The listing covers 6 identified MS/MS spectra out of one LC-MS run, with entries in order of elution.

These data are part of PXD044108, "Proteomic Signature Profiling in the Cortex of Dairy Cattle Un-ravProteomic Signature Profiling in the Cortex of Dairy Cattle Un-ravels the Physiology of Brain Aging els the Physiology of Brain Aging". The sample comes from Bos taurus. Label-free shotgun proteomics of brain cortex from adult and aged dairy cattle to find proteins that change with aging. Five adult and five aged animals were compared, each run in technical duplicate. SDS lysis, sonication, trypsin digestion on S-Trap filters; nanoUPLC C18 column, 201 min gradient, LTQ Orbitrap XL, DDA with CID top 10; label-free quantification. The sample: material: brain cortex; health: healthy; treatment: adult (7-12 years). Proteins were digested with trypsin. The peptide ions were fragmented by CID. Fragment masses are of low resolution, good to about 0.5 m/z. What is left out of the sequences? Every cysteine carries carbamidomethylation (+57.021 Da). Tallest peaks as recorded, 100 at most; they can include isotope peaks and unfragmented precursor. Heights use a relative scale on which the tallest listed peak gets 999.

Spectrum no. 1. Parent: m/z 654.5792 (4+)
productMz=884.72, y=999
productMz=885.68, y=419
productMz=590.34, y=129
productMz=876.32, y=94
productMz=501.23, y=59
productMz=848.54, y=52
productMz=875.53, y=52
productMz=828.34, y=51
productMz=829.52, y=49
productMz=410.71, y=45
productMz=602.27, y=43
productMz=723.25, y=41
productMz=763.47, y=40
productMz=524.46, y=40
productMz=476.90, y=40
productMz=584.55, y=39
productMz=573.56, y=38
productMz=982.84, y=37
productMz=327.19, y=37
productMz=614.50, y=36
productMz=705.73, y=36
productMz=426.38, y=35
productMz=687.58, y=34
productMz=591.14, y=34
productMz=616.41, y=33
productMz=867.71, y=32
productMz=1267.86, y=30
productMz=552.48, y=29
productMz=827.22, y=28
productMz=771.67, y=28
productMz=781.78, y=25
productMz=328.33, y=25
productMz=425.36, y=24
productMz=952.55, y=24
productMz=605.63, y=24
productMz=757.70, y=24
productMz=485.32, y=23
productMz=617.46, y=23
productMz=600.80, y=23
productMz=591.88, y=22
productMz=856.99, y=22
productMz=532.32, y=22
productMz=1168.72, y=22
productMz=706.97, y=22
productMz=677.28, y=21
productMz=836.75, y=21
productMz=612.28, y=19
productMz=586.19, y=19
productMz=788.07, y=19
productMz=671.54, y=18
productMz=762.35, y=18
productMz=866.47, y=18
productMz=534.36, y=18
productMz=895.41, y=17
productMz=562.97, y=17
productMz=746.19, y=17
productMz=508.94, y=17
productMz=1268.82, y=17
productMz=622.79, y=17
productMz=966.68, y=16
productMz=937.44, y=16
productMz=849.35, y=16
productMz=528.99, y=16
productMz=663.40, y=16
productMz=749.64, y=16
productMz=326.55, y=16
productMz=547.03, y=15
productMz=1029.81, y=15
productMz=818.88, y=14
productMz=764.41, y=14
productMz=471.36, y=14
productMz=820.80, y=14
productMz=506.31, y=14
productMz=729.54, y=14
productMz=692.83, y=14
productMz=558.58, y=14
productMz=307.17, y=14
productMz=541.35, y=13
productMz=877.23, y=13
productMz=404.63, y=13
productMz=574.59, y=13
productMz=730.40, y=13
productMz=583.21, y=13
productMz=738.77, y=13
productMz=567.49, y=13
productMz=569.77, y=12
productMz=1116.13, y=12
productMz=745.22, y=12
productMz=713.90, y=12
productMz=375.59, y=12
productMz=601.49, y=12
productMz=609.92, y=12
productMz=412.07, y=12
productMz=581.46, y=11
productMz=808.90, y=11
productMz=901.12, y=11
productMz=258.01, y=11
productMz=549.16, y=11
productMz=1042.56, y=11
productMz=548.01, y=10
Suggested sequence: TPEPVQPVPEEESHKDSEVPKEK (99%)
Intensity explained: 39%
Peak assignments: 501.23 -> y4, 771.67 -> y13^2, 884.72 -> y15^2, 590.34 -> y15^3, 982.84 -> y17^2, 425.36 -> b4, 524.46 -> b5, 848.54 -> b8, 876.32 -> y15-NH3^2, 849.35 -> b8 isotope

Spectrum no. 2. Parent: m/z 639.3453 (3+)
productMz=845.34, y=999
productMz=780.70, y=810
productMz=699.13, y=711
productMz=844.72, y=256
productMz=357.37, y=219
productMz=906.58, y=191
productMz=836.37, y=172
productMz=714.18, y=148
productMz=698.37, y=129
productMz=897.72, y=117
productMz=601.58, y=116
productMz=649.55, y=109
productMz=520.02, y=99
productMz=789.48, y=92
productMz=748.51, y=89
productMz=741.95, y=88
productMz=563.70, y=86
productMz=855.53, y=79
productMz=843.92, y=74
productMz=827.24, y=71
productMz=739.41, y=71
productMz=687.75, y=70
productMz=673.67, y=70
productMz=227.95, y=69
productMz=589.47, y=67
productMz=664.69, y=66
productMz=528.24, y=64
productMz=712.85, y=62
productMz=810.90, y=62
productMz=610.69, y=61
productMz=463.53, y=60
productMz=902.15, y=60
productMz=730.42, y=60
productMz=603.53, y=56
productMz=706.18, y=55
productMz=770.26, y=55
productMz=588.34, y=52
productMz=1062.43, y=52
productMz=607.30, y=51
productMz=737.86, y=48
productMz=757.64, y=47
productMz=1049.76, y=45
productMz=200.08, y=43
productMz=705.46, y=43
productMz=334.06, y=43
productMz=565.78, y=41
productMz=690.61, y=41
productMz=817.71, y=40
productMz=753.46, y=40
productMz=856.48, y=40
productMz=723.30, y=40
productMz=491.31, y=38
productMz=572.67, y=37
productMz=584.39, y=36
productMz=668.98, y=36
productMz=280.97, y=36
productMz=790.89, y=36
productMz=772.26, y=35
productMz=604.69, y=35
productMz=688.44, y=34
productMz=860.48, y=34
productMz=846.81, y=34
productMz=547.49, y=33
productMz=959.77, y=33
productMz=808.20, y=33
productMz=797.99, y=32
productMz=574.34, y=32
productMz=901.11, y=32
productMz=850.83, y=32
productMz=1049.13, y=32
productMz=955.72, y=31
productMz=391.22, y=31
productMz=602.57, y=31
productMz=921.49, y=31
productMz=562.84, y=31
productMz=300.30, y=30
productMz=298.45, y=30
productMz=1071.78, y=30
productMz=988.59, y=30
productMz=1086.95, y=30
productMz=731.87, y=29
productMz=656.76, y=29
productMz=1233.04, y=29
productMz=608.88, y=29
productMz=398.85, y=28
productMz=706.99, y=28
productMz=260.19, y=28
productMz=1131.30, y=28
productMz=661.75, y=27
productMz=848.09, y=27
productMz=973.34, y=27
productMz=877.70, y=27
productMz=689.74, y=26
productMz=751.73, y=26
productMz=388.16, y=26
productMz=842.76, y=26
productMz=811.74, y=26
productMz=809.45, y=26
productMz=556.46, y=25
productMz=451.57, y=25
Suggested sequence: NLEYVATSIHEAVTKIQ (99%)
Intensity explained: 43%
Peak assignments: 388.16 -> y3, 588.34 -> y5, 649.55 -> y12^2, 699.13 -> y13^2, 780.70 -> y14^2, 845.34 -> y15^2, 601.58 -> y16^3, 227.95 -> b2, 520.02 -> b4, 714.18 -> b13^2, 563.70 -> y15^3 or y10^2, 836.37 -> y15-NH3^2 or y15-H2O^2

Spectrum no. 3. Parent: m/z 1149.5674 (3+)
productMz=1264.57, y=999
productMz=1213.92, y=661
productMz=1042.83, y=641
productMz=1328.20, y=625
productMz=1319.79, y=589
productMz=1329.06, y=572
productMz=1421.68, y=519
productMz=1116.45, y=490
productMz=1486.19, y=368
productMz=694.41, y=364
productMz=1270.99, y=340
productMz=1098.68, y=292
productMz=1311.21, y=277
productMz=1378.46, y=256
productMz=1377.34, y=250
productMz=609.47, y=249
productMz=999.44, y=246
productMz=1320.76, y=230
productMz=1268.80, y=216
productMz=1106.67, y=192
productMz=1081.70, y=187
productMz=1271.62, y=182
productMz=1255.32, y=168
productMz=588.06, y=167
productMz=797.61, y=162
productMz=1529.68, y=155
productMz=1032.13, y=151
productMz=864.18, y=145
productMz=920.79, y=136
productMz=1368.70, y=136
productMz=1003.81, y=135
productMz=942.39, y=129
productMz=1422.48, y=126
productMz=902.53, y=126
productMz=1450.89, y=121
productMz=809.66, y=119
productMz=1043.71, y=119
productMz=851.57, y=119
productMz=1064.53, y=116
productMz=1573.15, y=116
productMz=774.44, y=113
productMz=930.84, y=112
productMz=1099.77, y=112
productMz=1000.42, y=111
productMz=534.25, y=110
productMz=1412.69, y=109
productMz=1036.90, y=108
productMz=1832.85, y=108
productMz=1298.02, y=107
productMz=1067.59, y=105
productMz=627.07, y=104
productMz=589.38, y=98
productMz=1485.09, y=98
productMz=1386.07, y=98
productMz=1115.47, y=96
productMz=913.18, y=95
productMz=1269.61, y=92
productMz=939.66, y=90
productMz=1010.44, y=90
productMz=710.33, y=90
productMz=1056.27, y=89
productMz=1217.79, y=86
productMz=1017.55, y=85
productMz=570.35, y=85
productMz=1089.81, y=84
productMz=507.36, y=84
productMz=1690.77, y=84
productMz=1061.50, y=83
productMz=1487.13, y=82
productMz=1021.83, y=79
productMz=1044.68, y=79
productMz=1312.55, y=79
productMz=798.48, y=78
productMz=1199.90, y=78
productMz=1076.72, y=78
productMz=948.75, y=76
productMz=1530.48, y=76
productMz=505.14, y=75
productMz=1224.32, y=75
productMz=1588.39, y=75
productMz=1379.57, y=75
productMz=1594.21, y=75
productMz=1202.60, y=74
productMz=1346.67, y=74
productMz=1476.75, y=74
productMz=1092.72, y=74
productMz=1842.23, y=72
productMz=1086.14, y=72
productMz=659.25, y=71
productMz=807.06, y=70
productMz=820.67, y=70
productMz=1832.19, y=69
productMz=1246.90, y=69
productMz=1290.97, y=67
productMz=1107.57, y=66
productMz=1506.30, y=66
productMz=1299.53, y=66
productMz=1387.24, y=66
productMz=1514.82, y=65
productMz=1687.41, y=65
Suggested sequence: SSGASSESVQTITQSGVECLAVISEAASTPDHLK (90%)
Intensity explained: 39%
Peak assignments: 609.47 -> y5, 710.33 -> y6, 797.61 -> y7, 939.66 -> y9, 1268.80 -> y12, 999.44 -> y19^2, 1042.83 -> y20^2, 1213.92 -> y23^2, 809.66 -> y23^3, 1264.57 -> y24^2, 1328.20 -> y25^2, 1421.68 -> y27^2, 1486.19 -> y28^2, 1529.68 -> y29^2, 1573.15 -> y30^2, 1450.89 -> b15, 948.75 -> b19^2, 1594.21 -> b32^2, 851.57 -> y8-NH3, 774.44 -> b9-H2O, 902.53 -> b10-H2O, 1346.67 -> b14-NH3, 1106.67 -> y21^2 or a12, 798.48 -> y7 isotope, 1269.61 -> y12 isotope

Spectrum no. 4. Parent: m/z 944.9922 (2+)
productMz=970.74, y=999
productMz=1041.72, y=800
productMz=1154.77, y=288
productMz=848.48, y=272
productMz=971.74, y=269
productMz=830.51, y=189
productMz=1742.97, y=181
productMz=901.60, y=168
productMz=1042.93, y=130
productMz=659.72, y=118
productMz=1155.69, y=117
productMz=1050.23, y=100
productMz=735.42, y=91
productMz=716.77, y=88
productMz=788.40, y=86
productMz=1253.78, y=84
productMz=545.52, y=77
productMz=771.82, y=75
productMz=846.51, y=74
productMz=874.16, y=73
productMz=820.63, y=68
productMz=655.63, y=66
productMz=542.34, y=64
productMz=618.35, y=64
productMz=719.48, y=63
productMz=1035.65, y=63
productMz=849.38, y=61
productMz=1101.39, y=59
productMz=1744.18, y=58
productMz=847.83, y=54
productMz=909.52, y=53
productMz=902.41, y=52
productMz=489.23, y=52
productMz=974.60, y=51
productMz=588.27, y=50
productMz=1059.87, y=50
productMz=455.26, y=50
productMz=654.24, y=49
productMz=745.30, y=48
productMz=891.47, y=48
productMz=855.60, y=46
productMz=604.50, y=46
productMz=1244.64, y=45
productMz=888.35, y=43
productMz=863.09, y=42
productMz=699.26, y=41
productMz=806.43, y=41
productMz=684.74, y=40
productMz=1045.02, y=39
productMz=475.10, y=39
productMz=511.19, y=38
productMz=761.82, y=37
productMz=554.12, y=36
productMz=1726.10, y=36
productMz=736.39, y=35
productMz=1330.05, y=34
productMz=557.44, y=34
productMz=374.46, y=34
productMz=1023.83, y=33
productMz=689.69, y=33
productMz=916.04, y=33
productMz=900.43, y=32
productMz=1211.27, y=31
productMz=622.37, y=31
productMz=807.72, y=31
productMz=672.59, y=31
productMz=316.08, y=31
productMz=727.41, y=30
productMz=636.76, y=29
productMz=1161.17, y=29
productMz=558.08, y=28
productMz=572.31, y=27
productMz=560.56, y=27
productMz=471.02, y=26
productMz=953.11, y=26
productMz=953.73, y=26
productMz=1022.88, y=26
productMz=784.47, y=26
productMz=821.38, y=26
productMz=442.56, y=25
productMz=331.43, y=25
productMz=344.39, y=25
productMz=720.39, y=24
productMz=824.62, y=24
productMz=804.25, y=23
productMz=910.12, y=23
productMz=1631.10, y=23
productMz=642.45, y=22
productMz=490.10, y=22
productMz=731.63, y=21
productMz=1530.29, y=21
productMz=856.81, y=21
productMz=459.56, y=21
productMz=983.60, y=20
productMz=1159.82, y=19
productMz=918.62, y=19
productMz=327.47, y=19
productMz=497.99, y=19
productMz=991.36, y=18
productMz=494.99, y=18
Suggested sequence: EMVFEVLAPLAENDAIK (99%)
Intensity explained: 54%
Peak assignments: 331.43 -> y3, 970.74 -> y9, 1041.72 -> y10, 1154.77 -> y11, 1253.78 -> y12, 735.42 -> b6, 848.48 -> b7, 1742.97 -> b16, 542.34 -> y5-H2O, 855.60 -> y8-H2O, 489.23 -> b4-H2O, 618.35 -> b5-H2O, 830.51 -> b7-H2O, 901.60 -> b8-H2O, 490.10 -> b4-H2O isotope, 736.39 -> b6 isotope, 849.38 -> b7 isotope, 902.41 -> b8-H2O isotope, 971.74 -> y9 isotope, 1155.69 -> y11 isotope

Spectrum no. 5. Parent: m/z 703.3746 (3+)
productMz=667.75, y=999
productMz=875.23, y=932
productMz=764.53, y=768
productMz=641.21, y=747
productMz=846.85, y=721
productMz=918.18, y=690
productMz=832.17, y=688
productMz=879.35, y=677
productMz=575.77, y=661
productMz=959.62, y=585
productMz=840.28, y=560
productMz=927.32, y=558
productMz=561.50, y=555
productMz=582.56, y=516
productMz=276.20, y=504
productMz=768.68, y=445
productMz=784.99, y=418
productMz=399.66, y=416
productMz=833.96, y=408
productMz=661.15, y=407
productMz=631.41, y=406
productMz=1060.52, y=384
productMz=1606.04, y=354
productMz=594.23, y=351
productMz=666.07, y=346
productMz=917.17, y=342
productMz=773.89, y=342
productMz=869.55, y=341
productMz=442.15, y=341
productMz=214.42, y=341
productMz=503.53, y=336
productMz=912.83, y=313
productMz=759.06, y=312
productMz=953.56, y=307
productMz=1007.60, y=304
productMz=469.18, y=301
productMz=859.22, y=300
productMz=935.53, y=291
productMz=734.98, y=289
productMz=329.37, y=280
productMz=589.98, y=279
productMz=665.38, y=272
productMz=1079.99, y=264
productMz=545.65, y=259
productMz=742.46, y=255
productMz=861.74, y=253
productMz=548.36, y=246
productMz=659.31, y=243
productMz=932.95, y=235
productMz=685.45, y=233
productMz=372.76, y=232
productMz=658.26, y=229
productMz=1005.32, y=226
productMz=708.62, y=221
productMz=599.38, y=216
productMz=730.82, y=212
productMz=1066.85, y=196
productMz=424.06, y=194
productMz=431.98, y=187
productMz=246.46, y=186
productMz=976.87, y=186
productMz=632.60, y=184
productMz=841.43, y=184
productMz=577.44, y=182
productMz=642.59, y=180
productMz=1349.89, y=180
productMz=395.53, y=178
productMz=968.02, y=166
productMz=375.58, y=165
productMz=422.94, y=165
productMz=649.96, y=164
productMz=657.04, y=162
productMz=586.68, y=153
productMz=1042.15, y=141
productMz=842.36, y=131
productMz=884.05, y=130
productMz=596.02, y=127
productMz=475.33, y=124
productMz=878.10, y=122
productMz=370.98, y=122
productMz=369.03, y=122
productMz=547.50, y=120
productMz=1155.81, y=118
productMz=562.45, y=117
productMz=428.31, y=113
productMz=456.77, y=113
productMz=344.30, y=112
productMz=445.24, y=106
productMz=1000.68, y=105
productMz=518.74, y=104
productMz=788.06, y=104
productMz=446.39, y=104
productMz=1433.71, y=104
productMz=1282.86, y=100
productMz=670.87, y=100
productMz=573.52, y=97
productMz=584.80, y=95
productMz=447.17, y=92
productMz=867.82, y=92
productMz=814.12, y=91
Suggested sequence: GFIQVYVDQVDADIVAVTR (90%)
Intensity explained: 14%
Peak assignments: 276.20 -> y2, 658.26 -> y6, 422.94 -> y8^2, 959.62 -> y9, 594.23 -> y11^2, 575.77 -> b10^2, 867.82 -> b16^2, 917.17 -> b17^2, 659.31 -> b12-H2O^2, 428.31 -> b4-H2O or y4-H2O, 832.17 -> y15^2 or b15^2

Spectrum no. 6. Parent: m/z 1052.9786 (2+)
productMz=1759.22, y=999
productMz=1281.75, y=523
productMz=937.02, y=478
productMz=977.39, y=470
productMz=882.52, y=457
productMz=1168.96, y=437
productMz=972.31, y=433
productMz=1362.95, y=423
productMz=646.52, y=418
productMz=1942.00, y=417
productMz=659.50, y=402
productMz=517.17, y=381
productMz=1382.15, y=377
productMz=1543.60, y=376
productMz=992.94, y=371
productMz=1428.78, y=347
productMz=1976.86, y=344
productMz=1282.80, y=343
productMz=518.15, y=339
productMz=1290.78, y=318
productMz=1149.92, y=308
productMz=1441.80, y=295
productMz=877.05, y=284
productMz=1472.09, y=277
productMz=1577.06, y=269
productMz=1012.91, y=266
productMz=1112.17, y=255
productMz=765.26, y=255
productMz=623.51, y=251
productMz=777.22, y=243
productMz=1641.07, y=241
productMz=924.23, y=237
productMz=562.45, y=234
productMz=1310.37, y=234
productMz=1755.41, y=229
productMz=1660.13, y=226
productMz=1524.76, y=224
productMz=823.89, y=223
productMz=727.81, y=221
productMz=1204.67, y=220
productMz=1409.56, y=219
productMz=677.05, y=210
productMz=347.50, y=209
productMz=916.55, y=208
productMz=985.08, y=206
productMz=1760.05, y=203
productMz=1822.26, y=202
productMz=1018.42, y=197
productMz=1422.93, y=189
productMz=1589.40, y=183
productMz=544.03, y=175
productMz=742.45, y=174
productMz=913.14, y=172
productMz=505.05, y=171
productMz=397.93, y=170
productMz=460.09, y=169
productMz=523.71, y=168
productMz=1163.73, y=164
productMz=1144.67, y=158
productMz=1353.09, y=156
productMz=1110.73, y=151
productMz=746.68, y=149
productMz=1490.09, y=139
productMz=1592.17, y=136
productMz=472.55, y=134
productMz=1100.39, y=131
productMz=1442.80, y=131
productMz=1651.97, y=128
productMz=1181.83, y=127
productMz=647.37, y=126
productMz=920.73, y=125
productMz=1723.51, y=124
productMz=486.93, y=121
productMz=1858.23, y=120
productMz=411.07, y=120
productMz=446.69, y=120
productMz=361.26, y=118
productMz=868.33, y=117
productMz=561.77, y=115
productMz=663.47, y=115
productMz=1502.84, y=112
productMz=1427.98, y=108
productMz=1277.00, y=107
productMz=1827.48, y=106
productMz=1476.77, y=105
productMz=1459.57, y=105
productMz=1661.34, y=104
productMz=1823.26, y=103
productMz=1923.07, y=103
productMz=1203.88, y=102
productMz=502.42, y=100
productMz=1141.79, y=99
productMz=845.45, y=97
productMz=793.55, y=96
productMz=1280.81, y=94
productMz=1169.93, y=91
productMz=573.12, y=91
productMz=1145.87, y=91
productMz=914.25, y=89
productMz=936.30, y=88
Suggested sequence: GPEYDDFLDEFMEAVSLK (99%)
Intensity explained: 16%
Peak assignments: 347.50 -> y3, 517.17 -> y5, 646.52 -> y6, 1168.96 -> y10, 1281.75 -> y11, 1428.78 -> y12, 1543.60 -> y13, 562.45 -> b5, 1459.57 -> b12, 647.37 -> y6 isotope, 1169.93 -> y10 isotope, 1282.80 -> y11 isotope